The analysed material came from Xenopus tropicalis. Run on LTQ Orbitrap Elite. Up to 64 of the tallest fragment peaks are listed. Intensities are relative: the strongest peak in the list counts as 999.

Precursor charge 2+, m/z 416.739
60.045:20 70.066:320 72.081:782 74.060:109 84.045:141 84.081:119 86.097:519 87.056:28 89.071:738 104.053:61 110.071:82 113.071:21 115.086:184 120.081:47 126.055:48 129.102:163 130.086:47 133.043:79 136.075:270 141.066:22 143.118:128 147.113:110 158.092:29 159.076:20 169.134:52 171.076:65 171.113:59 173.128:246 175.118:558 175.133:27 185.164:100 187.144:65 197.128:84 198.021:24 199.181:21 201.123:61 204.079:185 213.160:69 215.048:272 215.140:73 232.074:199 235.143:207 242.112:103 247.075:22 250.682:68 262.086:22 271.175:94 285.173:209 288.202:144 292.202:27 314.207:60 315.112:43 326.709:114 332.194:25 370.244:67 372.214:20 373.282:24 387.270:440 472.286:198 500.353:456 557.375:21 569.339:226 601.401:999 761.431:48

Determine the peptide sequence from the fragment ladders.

The precursor, m/z 416.739 with charge state 2+, has neutral mass 831.463 Da.

For the y series, read from the C-terminus and start from water plus a proton (19.018):
y1 175.118: +156.100 = R
y2 288.202: +113.084 = L/I
y3 387.270: +99.068 = V
y4 500.353: +113.083 = L/I
y5 601.401: +101.048 = T
y6 761.431: +160.030 = C(+57.02)
MH+ - last y ion: 71.04 = A

Peptide match AC[Carbamidomethyl]TIVLR; calc. mass 831.464 Da. The ladders do not distinguish L from I.

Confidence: 0.99
Peak annotations: y5 = 601.401 | immonium V = 72.081 | y1 = 175.118 | immonium L/I = 86.097 | y4 = 500.353 | y3 = 387.270 | b2 = 232.074 | a2 = 204.079 | y2 = 288.202 | immonium T = 74.060 | internal IV-CO = 185.164 | y2-NH3 = 271.175 | internal TI-H2O = 197.128 | immonium C(cam) = 133.043 | internal TI = 215.140 | internal IV = 213.160 | y4(2+) = 250.682 | y3-NH3 = 370.244 | internal TI-CO = 187.144 | internal TIV = 314.207 | y6 = 761.431 | b3-H2O = 315.112 | y1-NH3 = 158.092 | y5-H2O(2+) = 292.202 | internal C[Carbamidomethyl]T = 262.086 | y6-H2O(2+) = 372.214